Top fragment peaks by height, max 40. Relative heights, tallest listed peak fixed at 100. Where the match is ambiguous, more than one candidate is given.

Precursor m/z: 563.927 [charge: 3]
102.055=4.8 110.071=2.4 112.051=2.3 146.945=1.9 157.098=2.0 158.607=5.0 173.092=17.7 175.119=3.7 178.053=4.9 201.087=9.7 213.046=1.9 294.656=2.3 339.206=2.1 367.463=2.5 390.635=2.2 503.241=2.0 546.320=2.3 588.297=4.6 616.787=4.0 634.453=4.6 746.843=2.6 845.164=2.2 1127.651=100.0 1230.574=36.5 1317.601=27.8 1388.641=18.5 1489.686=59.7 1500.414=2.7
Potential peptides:
#1 AETASPEVMADC[Carbamidomethyl]PRR (prob. 90%)
Modified residues: carbamidomethylation on C12
Molecular formula: C67H112N22O25S2
Matched intensity: 56%
Bond coverage: 6 of 14
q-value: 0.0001
Taxon: Escherichia coli
Observed mass: 1688.759 Da
Residues the ladder does not order: A1-E2, P6-D11, C12-R14
Fragment annotation: 175.119 [y1 +R], 588.297 [y4 +C[Carbamidomethyl]PR], 294.656 [y4 2+], 1230.574 [y10], 1317.601 [y11 +S], 1388.641 [y12 +A], 1489.686 [y13 +T], 201.087 [b2 +AE], 173.092 [a2], 102.055 [immonium E]

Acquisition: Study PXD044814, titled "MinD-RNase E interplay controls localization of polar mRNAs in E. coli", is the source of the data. Sample: Escherichia coli. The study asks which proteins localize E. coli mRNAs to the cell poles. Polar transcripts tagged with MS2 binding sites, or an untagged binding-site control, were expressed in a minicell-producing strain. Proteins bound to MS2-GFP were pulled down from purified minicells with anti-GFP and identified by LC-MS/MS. Recorded for this sample: strain: chi1488 (minicell-producing); material: minicells (cell poles); extract: anti-GFP pull-down of MS2-GFP-bound RNA, on-bead tryptic digest. Proteins were proteolysed with trypsin. Spectra were acquired on Q Exactive Plus. Fragment peaks have been charge-reduced to 1+ wherever their charge could be determined.